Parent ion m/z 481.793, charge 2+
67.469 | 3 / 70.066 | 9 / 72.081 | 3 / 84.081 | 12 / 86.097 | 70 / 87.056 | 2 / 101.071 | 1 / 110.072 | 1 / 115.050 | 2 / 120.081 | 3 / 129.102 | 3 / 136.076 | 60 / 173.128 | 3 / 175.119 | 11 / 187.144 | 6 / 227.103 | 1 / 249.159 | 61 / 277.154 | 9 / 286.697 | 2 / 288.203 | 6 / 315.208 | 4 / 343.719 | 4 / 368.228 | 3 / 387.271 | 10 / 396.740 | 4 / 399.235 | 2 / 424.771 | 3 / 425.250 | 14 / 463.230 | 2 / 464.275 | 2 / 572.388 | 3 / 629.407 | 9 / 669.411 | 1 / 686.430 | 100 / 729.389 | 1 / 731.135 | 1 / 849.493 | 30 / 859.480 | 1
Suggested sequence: LYGK[GG]VLR (99%)
PTMs: a diglycine remnant of ubiquitin on K4 | Theoretical neutral mass: 961.5709 Da | Bonds covered: 6 of 6 | Protein match: Polypyrimidine tract-binding protein 3 (Ptbp3, Q8BHD7) | Taxon: Mus musculus | Precursor neutral mass: 961.571 Da | Order not fixed by the main ion series: none
Identified fragments: y5 at 686.430, immonium L/I at 86.097, a2 at 249.159, immonium Y at 136.076, y6 at 849.493, y6++ at 425.250, y1 at 175.119, y3 at 387.271, b2 at 277.154, y4 at 629.407, y2 at 288.203, y5++ at 343.719, y4++ at 315.208, immonium V at 72.081, YGK[GG] internal at 463.230, GK[GG]V internal at 399.235

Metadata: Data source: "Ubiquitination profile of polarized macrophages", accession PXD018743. Source organism: Mus musculus. Recorded for this sample: material: macrophages; treatment: vehicle (PBS); extract: K-ε-GG ubiquitin remnant peptide enrichment. Peptides were generated by digestion with trypsin. The measurements used Q Exactive as the mass spectrometer and HCD for fragmentation.